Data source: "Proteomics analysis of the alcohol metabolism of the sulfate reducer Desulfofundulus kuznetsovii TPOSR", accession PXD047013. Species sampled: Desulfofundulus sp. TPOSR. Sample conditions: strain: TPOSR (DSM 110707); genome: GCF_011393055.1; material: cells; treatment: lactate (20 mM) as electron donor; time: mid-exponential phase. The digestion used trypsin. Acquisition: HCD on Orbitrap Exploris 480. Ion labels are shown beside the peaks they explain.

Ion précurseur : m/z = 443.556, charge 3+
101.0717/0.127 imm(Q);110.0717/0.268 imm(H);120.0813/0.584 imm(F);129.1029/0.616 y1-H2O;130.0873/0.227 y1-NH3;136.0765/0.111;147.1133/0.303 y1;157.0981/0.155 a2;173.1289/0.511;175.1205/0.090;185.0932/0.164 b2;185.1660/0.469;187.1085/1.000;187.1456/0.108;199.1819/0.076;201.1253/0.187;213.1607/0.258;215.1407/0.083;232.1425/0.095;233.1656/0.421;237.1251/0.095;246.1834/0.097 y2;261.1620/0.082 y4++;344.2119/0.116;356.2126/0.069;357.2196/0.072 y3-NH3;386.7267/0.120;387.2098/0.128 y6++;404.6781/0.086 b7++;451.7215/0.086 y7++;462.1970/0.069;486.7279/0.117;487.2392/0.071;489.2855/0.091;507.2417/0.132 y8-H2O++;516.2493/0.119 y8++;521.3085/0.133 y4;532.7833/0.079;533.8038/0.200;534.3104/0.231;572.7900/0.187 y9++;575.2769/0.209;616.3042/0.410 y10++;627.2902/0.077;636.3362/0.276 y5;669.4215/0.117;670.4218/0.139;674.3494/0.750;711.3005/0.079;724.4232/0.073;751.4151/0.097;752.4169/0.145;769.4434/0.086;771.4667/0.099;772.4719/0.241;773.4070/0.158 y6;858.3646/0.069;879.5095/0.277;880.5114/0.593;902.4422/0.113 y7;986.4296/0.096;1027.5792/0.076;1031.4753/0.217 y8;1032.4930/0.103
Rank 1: PSIEEHDFQVK - 99%
Modifications: none; Bond coverage: 9 of 10; Source protein: Translation initiation factor IF-3 (infC, A0A1M6F777); Location: 106-116; Neutral mass: 1327.646 Da; Residues the ladder does not order: F8-Q9